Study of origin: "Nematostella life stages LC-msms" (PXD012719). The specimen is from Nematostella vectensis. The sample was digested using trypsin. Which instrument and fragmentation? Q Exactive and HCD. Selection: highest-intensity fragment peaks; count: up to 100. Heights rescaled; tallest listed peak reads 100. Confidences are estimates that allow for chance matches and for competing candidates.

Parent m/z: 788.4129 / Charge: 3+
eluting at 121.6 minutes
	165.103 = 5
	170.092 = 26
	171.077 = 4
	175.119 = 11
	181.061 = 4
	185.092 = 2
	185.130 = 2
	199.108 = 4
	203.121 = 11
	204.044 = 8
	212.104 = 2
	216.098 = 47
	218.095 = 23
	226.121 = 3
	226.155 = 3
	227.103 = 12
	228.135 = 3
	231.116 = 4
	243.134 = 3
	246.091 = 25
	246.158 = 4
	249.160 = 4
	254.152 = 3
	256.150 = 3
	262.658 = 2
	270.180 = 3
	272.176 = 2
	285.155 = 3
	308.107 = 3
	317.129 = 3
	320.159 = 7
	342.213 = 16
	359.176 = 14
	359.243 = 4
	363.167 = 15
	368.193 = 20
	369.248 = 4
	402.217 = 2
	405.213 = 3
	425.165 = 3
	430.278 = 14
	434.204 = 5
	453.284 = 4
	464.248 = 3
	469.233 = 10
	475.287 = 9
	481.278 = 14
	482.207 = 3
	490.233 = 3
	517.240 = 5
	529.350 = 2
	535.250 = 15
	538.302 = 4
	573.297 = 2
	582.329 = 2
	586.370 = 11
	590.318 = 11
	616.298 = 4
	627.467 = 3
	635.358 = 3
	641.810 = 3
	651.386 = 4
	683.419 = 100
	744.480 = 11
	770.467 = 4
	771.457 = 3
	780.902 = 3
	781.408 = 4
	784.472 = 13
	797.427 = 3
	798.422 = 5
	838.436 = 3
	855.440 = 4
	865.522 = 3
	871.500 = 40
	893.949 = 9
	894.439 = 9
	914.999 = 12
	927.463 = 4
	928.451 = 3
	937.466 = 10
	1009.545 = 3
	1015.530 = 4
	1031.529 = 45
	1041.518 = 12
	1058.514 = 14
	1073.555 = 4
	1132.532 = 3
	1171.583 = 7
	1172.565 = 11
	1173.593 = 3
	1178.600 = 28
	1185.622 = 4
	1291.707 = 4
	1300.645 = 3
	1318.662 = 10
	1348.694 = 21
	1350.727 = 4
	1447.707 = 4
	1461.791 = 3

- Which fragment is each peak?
  y(1)	175.119
y(2)	246.158
y(3)	359.243
y(4)	430.278
y(5)	529.350
y(6)	586.370
y(7)	683.419
y(7)++	342.213
y(8)	784.472
y(9)	871.500
y(10)	1031.529
y(11)	1178.600
y(12)	1291.707
y(13)	1348.694
y(14)	1461.791
y(18)++	914.999
b(2)	216.098
b(3)	363.167
b(4)	434.204
b(5)	535.250
b(10)	1015.530
b(12)	1185.622
b(5)-H2O	517.240
AL internal	185.130
TP internal	199.108
NI internal	228.135
PGV internal	254.152
NIG internal	285.155
FC[+57.0215] internal	308.107
FAT internal	320.159
PGVN internal	368.193
PGVNI internal	481.278
PGVNIG internal	538.302

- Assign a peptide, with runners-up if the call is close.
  {"SQFATPGVNIGLFC[+57.0215]STPGVALAR": "very high"}

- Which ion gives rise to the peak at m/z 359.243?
  Peak at m/z 359.243, assigned y(3): the last 3 residues (LAR), charge 1+.